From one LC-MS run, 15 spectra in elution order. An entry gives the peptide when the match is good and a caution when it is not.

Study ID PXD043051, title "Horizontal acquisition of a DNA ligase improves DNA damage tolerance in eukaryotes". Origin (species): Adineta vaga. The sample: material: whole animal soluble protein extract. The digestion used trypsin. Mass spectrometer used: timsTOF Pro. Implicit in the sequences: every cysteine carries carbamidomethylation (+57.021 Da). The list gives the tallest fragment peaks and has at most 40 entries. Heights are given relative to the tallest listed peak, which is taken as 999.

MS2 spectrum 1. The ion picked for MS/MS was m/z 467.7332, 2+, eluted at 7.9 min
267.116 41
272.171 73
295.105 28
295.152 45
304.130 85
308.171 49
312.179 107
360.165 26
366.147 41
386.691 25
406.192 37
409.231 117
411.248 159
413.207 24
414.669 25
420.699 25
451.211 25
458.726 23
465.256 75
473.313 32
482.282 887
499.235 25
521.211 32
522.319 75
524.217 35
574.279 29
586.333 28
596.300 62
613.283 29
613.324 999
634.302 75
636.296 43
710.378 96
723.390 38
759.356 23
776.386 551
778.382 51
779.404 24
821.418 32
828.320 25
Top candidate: GTYMAVHR - 95%
Modifications: none; Share of listed intensity explained: 74%; Cleavages seen: 5 of 7
Peak annotations: 613.324 y5, 482.282 y4, 776.386 y6, 411.248 y3, 312.179 y2, 304.130 b3-H2O, 465.256 y4-NH3, 596.300 y5-NH3, 308.171 internal AVH, 295.152 y2-NH3, 366.147 internal YMA, 524.217 b5, 458.726 prec-H2O(2+), 759.356 y6-NH3

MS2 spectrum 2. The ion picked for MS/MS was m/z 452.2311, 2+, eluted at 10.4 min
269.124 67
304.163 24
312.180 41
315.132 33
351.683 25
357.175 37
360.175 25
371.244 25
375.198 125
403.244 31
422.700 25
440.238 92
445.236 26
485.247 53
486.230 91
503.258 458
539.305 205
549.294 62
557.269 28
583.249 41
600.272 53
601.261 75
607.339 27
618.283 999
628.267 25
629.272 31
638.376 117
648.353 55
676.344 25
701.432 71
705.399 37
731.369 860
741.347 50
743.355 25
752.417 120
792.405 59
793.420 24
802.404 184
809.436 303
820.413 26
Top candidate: TALDQAER - 99%
Modifications: none; Share of listed intensity explained: 64%; Cleavages seen: 6 of 7
Peak annotations: 618.283 y5, 731.369 y6, 503.258 y4, 802.404 y7, 375.198 y3, 486.230 y4-NH3, 601.261 y5-NH3, 600.272 y5-H2O, 485.247 y4-H2O, 357.175 internal LDQ, 315.132 internal DQA, 304.163 y2

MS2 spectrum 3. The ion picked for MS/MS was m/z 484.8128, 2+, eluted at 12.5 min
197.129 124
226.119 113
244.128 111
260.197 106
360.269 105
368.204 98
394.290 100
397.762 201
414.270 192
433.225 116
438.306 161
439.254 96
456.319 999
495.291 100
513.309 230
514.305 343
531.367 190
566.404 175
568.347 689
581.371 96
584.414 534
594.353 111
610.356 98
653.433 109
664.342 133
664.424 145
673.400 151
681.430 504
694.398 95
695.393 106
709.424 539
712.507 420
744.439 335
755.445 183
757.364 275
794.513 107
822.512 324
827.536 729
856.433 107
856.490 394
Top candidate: no peptide assigned

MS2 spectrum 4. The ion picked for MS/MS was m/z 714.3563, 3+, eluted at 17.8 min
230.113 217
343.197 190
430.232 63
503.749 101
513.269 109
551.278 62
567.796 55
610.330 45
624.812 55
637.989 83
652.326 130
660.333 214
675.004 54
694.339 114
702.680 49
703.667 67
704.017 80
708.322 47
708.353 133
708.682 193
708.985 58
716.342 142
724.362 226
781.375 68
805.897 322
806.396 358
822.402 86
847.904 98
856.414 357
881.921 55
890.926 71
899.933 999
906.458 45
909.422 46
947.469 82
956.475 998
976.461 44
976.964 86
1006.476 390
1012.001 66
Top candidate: unassigned

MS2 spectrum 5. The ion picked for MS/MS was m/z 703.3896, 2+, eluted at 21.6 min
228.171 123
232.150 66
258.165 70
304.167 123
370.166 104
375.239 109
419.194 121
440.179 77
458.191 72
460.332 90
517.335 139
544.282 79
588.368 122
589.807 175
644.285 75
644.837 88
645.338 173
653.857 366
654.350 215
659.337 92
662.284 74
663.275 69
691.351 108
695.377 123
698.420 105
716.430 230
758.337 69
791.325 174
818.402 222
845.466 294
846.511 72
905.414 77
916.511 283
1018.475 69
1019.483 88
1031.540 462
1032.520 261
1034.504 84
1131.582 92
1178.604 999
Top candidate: unknown

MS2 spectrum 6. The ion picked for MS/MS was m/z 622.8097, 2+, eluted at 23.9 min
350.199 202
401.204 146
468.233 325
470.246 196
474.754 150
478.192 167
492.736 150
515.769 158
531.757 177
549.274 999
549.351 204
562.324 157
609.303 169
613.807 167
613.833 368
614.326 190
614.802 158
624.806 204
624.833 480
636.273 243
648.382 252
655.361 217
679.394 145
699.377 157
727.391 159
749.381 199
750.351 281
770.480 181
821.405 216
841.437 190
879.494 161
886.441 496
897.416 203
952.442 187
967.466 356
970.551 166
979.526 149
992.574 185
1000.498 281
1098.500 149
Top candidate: FPNHGETLAMK - 95%
Modifications: none; Share of listed intensity explained: 33%; Cleavages seen: 6 of 10
Peak annotations: 549.274 y10(2+), 886.441 y8, 967.466 b9, 1000.498 y9, 636.273 internal PNHGET, 749.381 y7, 613.807 prec-H2O(2+), 1098.500 b10, 401.204 internal GETL

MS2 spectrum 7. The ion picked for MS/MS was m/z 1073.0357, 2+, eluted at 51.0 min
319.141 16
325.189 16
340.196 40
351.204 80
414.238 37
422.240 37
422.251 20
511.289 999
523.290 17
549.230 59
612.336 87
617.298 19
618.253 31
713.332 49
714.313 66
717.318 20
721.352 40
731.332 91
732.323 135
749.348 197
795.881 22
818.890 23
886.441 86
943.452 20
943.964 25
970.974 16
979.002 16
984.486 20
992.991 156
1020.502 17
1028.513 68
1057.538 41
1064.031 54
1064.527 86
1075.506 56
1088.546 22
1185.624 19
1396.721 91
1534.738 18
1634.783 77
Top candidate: no peptide assigned

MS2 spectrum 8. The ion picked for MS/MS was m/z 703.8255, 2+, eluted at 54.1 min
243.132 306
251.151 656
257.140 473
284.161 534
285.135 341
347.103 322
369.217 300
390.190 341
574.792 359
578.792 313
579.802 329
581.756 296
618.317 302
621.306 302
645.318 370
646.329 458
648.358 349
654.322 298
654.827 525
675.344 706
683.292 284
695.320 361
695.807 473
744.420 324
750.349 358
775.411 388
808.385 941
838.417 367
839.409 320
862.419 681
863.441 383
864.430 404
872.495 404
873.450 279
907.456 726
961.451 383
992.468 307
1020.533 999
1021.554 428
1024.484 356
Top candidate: none found

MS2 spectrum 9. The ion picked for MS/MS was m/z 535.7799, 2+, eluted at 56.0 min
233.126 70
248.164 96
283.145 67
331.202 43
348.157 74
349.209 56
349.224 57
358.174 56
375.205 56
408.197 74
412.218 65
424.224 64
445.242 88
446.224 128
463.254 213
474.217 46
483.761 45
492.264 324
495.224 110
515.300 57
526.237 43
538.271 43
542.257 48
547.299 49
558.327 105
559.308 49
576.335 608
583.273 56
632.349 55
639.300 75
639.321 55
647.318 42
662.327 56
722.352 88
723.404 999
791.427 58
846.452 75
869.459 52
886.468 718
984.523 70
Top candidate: DKNHLTNTK - 50%
Peak annotations: 576.335 y5, 463.254 y4, 446.224 y4-NH3, 495.224 b4, 558.327 y5-H2O, 248.164 y2, 445.242 y4-H2O, 358.174 b3, 559.308 y5-NH3

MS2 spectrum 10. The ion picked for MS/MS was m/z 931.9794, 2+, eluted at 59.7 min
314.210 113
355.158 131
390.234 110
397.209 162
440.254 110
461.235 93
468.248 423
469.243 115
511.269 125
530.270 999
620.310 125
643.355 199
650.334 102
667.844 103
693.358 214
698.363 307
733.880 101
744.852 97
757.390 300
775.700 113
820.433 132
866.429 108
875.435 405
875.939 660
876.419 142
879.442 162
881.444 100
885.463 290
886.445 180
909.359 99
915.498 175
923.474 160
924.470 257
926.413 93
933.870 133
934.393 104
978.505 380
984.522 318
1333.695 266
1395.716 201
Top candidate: unassigned

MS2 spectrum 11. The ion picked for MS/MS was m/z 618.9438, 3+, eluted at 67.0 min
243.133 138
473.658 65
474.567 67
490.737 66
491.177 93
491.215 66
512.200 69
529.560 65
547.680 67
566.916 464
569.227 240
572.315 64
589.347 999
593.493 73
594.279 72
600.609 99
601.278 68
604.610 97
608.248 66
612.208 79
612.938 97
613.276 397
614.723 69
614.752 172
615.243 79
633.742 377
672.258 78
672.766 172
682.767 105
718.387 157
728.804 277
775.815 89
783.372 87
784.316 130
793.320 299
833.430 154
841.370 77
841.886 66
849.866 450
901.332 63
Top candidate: GVIEM(ox)DCDDNTPIFGR - 60%
Peak annotations: 589.347 y5, 849.866 y14(2+), 793.320 y13(2+), 728.804 y12(2+), 784.316 y13-H2O(2+), 612.938 prec-H2O(3+), 572.315 y5-NH3

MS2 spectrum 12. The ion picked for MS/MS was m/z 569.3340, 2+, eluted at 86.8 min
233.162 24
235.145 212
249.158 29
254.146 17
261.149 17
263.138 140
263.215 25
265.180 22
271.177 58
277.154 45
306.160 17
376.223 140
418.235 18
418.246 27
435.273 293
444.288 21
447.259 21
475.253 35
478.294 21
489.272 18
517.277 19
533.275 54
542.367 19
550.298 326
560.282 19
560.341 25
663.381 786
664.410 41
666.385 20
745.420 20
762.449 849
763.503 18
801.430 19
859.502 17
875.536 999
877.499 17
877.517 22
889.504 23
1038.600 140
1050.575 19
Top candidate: VYLVLDFLR - 95%
Modifications: none; Share of listed intensity explained: 90%; Cleavages seen: 6 of 8
Peak annotations: 875.536 y7, 762.449 y6, 663.381 y5, 550.298 y4, 435.273 y3, 235.145 a2, 376.223 b3, 1038.600 y8, 263.138 b2, 271.177 y2-NH3, 533.275 y4-NH3, 277.154 internal YL, 475.253 internal VLDF, 249.158 internal YL-CO, 418.246 y3-NH3, 745.420 y6-NH3, 489.272 internal LDFL

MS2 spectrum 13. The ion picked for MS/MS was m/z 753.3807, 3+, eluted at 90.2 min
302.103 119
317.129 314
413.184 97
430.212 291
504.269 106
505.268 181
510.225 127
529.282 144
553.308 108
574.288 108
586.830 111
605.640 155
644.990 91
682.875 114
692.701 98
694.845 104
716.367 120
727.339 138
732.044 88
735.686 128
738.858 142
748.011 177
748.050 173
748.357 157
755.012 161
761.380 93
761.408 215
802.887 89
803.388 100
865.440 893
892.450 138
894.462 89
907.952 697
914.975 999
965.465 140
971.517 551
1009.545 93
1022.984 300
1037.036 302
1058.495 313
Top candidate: not identified

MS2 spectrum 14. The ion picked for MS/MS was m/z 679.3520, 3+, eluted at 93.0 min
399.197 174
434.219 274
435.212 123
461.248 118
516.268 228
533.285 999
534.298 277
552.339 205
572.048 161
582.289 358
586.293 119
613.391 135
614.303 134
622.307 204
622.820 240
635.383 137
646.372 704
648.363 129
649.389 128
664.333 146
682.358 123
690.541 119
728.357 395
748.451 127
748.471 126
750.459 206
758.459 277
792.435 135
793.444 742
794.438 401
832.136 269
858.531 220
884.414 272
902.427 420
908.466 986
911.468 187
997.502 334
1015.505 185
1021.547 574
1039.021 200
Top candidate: ENDKLQSSILDFLVQMR - 99%
Modifications: none; Share of listed intensity explained: 61%; Cleavages seen: 8 of 16
Peak annotations: 533.285 y4, 908.466 y7, 793.444 y6, 646.372 y5, 1021.547 y8, 902.427 b8, 728.357 b6, 582.289 b5-H2O, 997.502 b9-H2O, 434.219 y3, 884.414 b8-H2O, 516.268 y4-NH3, 622.307 b11(2+), 1015.505 b9, 399.197 b7-H2O(2+)

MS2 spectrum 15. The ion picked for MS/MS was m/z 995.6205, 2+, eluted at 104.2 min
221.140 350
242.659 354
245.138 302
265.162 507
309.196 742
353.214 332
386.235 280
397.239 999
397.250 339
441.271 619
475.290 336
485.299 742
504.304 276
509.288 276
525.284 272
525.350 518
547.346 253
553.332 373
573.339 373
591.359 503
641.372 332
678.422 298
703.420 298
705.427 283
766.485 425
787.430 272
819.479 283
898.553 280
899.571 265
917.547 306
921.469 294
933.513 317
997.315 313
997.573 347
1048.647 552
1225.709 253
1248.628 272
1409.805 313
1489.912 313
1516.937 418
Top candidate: none found